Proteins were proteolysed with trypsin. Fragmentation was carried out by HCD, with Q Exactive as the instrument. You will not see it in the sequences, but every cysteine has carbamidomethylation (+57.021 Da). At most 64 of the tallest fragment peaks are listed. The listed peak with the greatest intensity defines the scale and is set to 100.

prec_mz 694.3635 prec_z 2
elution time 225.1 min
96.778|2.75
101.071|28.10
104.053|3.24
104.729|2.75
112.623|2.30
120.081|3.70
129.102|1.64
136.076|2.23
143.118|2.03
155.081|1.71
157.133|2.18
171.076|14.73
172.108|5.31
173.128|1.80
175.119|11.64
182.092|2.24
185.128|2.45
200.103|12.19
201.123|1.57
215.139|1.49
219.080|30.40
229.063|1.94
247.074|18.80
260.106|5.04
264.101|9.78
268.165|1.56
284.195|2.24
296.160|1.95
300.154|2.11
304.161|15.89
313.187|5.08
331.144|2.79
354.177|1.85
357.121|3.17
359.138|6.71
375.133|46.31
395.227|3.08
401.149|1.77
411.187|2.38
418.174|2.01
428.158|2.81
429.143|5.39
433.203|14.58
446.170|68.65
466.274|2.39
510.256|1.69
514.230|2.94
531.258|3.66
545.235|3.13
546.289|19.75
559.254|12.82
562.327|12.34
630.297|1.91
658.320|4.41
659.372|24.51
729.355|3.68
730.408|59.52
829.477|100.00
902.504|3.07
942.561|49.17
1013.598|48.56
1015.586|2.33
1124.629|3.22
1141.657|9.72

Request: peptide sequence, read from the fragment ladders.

The neutral mass of the precursor (m/z 694.3635, 2+) is 1386.712 Da.

y series (read from the C-terminus; start 19.018, water plus a proton):
y1 175.119: +156.101 = R
y2 304.161: +129.042 = E
y3 433.203: +129.042 = E
y4 546.289: +113.086 = L/I
y5 659.372: +113.083 = L/I
y6 730.408: +71.036 = A
y7 829.477: +99.069 = V
y8 942.561: +113.084 = L/I
y9 1013.598: +71.037 = A
y10 1141.657: +128.059 = Q
Gap from the last y ion to MH+: 246.06 = maybe D + M; order not shown

For the b series, read from the N-terminus and start from a proton (1.007):
b2 247.074: +246.067 = maybe D + M; order not shown
b3 375.133: +128.059 = Q
b4 446.170: +71.037 = A
b5 559.254: +113.084 = L/I
b6 658.320: +99.066 = V
b7 729.355: +71.035 = A

That gives [246.067 Da]QALVALLEER; these steps do not settle the rest. Read L as L or I.

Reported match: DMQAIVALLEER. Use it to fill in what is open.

DM accounts for the 246.067 gap (calc. 246.067).
Its calculated mass is 1386.718 Da, and the precursor gives 1386.712.

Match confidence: confident, 99%
Assignments: 829.477 y7+, 446.170 b4+, 730.408 y6+, 942.561 y8+, 1013.598 y9+, 375.133 b3+, 219.080 a2+, 101.071 Imm-Q, 659.372 y5+, 546.289 y4+, 247.074 b2+, 304.161 y2+, 433.203 y3+, 559.254 b5+, 562.327 y10-H2O++, 200.103 int. QA, 175.119 y1+, 1141.657 y10+, 429.143 b4-NH3+, 172.108 int. QA-CO, 313.187 int. QAI, 260.106 int. MQ, 658.320 b6+, 729.355 b7+, 531.258 a5+, 104.053 Imm-M, 1124.629 y10-NH3+, 357.121 b3-H2O+, 428.158 b4-H2O+, 331.144 int. MQA, 185.128 int. AI, 284.195 int. AIV, 157.133 int. AI-CO, 418.174 a4+, 229.063 b2-H2O+